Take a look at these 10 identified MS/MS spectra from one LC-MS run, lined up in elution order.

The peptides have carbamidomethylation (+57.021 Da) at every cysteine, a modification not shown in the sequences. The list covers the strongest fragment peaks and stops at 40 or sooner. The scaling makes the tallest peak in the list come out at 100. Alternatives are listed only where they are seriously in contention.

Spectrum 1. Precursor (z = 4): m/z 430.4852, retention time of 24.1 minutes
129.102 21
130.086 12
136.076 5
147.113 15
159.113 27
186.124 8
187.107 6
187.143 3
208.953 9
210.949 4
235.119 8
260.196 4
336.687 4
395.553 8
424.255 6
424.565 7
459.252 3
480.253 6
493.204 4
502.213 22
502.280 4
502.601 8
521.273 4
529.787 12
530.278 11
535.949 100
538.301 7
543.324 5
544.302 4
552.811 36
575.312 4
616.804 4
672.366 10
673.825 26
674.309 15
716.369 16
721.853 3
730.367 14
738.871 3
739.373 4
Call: ITERDKRPEGYNLK [90%]
Modifications: none
Share of listed intensity explained: 51%
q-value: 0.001
Species: Homo sapiens
Precursor neutral mass: 1717.912 Da
What each peak is:
- y1-H2O, 129.102
- y1-NH3, 130.086
- imm Y, 136.076
- y1, 147.113
- a2, 187.143
- y2, 260.196
- y11+++, 459.252
- y8-NH3++, 480.253
- y13+++, 535.949
- y9-NH3++, 544.302
- y9++, 552.811
- internal-PEGYNL, 674.309
- b12-NH3++, 721.853
- b12++, 730.367

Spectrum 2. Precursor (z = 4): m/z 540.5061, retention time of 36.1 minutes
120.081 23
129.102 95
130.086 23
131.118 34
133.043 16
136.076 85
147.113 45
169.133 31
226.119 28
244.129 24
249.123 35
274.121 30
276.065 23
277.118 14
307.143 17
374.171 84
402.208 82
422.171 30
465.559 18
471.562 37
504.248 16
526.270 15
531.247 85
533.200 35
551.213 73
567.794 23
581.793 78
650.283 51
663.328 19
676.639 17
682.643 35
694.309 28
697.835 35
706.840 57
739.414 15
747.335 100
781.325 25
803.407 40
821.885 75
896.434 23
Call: LCDKPASPRHYSPVECDK [99%]
Modifications: only the fixed ones
Share of listed intensity explained: 65%
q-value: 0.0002
Species: Homo sapiens
Precursor neutral mass: 2157.995 Da
What each peak is:
- y1-H2O, 129.102
- y1-NH3, 130.086
- imm C(cam), 133.043
- imm Y, 136.076
- y1, 147.113
- y2-H2O, 244.129
- b2, 274.121
- internal-CD, 276.065
- y6++, 374.171
- y3, 422.171
- b12+++, 471.562
- y4-H2O, 533.200
- y4, 551.213
- b10++, 581.793
- y5, 650.283
- b11++, 663.328
- y17+++, 682.643
- b12-H2O++, 697.835
- b12++, 706.840
- y6, 747.335
- y14++, 821.885

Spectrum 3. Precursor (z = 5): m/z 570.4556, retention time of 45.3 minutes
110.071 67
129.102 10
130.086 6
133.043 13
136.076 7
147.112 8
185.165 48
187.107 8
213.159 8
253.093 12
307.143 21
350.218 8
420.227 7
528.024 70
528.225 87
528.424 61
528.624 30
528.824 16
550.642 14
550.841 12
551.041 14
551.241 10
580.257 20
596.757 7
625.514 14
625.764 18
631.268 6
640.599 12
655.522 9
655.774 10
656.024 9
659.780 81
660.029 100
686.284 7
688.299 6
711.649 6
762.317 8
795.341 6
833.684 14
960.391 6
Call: VIHDVCRNGECVNDRGSYHCICK [90%]
Modifications: only the fixed ones
Share of listed intensity explained: 63%
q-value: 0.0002
Species: Homo sapiens
Precursor neutral mass: 2847.242 Da
What each peak is:
- imm H, 110.071
- y1-H2O, 129.102
- y1-NH3, 130.086
- imm C(cam), 133.043
- imm Y, 136.076
- y1, 147.112
- a2, 185.165
- b2, 213.159
- y2, 307.143
- b3, 350.218
- y3, 420.227
- y21^5, 528.024
- y21^5 isotope, 528.225
- y21^5 2nd isotope, 528.424
- y21^5 3rd isotope, 528.624
- y22^5, 550.642
- y22^5 isotope, 550.841
- y22^5 2nd isotope, 551.041
- y22^5 3rd isotope, 551.241
- y4, 580.257
- y18+++, 762.317
- y19+++, 795.341
- y20+++, 833.684

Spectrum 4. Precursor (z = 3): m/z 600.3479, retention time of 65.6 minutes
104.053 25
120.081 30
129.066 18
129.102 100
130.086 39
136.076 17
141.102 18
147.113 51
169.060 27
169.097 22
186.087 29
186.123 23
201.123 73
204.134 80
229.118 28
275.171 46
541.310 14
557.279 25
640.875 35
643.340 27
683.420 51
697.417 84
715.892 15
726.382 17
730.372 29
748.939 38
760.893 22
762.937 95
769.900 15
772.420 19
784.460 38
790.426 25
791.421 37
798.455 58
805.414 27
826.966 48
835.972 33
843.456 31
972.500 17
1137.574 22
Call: VLRPLRTQTGGTIMAGK [90%]
Modifications: none
Share of listed intensity explained: 48%
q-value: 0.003
Species: Homo sapiens
Precursor neutral mass: 1798.022 Da
What each peak is:
- imm M, 104.053
- y1-H2O, 129.102
- y1-NH3, 130.086
- y1, 147.113
- y2-H2O, 186.123
- y2, 204.134
- y3, 275.171
- b12++, 640.875
- b13++, 697.417
- y14++, 715.892
- b14++, 762.937
- b15++, 798.455
- b16++, 826.966

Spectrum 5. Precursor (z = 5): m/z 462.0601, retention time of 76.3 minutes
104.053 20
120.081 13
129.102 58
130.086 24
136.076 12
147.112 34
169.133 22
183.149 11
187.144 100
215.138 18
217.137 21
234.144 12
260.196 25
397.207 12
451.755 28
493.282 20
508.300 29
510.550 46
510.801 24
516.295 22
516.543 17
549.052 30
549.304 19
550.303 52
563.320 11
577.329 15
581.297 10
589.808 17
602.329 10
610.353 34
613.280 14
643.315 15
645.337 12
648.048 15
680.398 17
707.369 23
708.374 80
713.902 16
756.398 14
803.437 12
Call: IMHRDVKPSNILVNSRGEIK [90%]
Modifications: none
Share of listed intensity explained: 30%
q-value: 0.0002
Precursor neutral mass: 2305.264 Da
What each peak is:
- imm M, 104.053
- y1-H2O, 129.102
- y1-NH3, 130.086
- y1, 147.112
- a2, 217.137
- y2, 260.196
- y8++, 451.755
- y9++, 508.300
- b10-NH3++, 581.297
- b10++, 589.808
- y13++, 713.902
- y7, 803.437

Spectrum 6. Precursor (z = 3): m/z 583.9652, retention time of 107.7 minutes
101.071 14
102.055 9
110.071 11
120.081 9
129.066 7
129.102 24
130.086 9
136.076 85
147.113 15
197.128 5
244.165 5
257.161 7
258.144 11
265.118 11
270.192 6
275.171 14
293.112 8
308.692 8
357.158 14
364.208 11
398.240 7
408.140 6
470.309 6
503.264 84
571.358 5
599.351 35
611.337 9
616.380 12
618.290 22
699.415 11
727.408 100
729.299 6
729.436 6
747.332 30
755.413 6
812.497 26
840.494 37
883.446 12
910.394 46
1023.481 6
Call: IRLSEQIYEDPMQK [99%]
Modifications: none
Share of listed intensity explained: 86%
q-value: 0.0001
Species: Homo sapiens
Precursor neutral mass: 1748.874 Da
What each peak is:
- imm Q, 101.071
- imm E, 102.055
- y1-H2O, 129.102
- y1-NH3, 130.086
- imm Y, 136.076
- y1, 147.113
- y2-H2O, 257.161
- y2-NH3, 258.144
- internal-YE-CO, 265.118
- b2, 270.192
- y2, 275.171
- internal-YE, 293.112
- internal-PMQ, 357.158
- b6++, 364.208
- internal-YED, 408.140
- b4, 470.309
- y4, 503.264
- a5, 571.358
- b5, 599.351
- y5, 618.290
- a6, 699.415
- b6, 727.408
- y6, 747.332
- a7, 812.497
- b7, 840.494
- y7, 910.394
- y8, 1023.481

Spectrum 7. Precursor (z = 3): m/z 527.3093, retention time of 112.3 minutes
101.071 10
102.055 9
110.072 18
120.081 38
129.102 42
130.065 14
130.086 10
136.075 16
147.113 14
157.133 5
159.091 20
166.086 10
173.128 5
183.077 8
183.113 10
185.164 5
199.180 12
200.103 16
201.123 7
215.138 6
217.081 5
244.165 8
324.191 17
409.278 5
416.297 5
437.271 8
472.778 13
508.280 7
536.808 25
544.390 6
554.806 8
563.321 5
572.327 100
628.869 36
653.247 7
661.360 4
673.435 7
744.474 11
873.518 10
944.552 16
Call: [-17.0265]-QVLLAQAEAEKIRK [99%]
Modifications: cyclisation to pyroglutamate on the N-terminus
Share of listed intensity explained: 65%
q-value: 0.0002
Species: Homo sapiens
Precursor neutral mass: 1578.906 Da
What each peak is:
- imm Q, 101.071
- imm E, 102.055
- y1-H2O, 129.102
- y1-NH3, 130.086
- y1, 147.113
- a2, 183.113
- internal-AQ, 200.103
- b3, 324.191
- a4, 409.278
- y3, 416.297
- b4, 437.271
- y8++, 472.778
- y9++, 536.808
- y4, 544.390
- y10-H2O++, 563.321
- y10++, 572.327
- y11++, 628.869
- y5, 673.435
- y6, 744.474
- y7, 873.518
- y8, 944.552

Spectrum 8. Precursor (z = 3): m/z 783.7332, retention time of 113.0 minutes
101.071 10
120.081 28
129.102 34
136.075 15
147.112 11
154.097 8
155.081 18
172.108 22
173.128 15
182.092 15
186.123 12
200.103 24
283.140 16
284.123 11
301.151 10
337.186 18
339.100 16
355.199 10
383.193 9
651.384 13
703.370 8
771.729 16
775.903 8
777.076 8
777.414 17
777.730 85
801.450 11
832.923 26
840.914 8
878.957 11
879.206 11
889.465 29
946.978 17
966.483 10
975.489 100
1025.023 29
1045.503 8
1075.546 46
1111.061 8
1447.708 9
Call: QATVGDINTERPGMLDFTGKAK [90%]
Modifications: none
Share of listed intensity explained: 76%
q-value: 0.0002
Species: Homo sapiens
Precursor neutral mass: 2348.178 Da
What each peak is:
- a1, 101.071
- imm F, 120.081
- y1-H2O, 129.102
- y1, 147.112
- internal-PG, 155.081
- a2, 172.108
- b2-H2O, 182.092
- internal-GK, 186.123
- b2, 200.103
- b3-H2O, 283.140
- b3-NH3, 284.123
- b3, 301.151
- b4-NH3, 383.193
- y6, 651.384
- y14++, 775.903
- prec-H2O+++, 777.730
- y15++, 832.923
- y16++, 889.465
- y17++, 946.978
- y18-H2O++, 966.483
- y18++, 975.489
- y19++, 1025.023
- y20++, 1075.546
- y21++, 1111.061

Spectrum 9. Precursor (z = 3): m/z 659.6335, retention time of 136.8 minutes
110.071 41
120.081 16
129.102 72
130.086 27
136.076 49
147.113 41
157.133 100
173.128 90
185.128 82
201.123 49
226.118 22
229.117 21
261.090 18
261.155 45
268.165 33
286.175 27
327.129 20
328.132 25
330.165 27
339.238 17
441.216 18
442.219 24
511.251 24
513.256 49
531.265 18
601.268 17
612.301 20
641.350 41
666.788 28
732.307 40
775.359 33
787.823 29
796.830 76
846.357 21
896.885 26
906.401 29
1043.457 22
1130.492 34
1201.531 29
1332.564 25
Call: LATVEMMASHMYTSYNK [99%]
Modifications: none
Share of listed intensity explained: 83%
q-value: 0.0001
Species: Homo sapiens
Precursor neutral mass: 1975.879 Da
What each peak is:
- imm H, 110.071
- y1-H2O, 129.102
- y1-NH3, 130.086
- imm Y, 136.076
- y1, 147.113
- a2, 157.133
- internal-TV-CO, 173.128
- b2, 185.128
- internal-TV, 201.123
- internal-VE, 229.117
- internal-EM, 261.090
- y2, 261.155
- b3-H2O, 268.165
- b3, 286.175
- internal-TVE, 330.165
- y4, 511.251
- y10++, 601.268
- y5, 612.301
- y11++, 666.788
- y12++, 732.307
- y6, 775.359
- y13-H2O++, 787.823
- y13++, 796.830
- y14++, 846.357
- y15++, 896.885
- y7, 906.401
- y8, 1043.457
- y9, 1130.492
- y10, 1201.531
- y11, 1332.564

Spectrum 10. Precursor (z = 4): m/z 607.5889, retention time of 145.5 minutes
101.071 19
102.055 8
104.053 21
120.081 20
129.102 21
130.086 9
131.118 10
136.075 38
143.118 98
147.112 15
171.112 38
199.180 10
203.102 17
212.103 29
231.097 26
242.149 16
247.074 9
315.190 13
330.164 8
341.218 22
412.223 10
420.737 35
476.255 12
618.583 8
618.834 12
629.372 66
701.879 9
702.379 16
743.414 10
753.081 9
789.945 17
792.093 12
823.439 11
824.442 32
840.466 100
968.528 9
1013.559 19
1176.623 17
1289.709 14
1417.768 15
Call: AVTEVLARTIEYLQPNPASRAK [90%]
Modifications: none
Share of listed intensity explained: 70%
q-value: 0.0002
Species: Homo sapiens
Precursor neutral mass: 2426.326 Da
What each peak is:
- imm Q, 101.071
- imm E, 102.055
- y1-H2O, 129.102
- y1-NH3, 130.086
- imm Y, 136.075
- a2, 143.118
- y1, 147.112
- b2, 171.112
- internal-TE-CO, 203.102
- internal-PN, 212.103
- internal-TE, 231.097
- internal-LQ, 242.149
- y6++, 315.190
- internal-VTE, 330.164
- y8-NH3++, 412.223
- y8++, 420.737
- y9-NH3++, 476.255
- y6, 629.372
- y7, 743.414
- y20+++, 753.081
- y8-NH3, 823.439
- y8, 840.466
- y9, 968.528

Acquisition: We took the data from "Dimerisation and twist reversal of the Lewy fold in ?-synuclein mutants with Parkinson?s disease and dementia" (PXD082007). The sample under study is from Homo sapiens. Recorded for this sample: material: brain; extract: sarkosyl-insoluble fraction; method: label-free LC-MS/MS, Q Exactive Plus. Peptides were produced with trypsin as the protease. The technique used to fragment the peptides was HCD.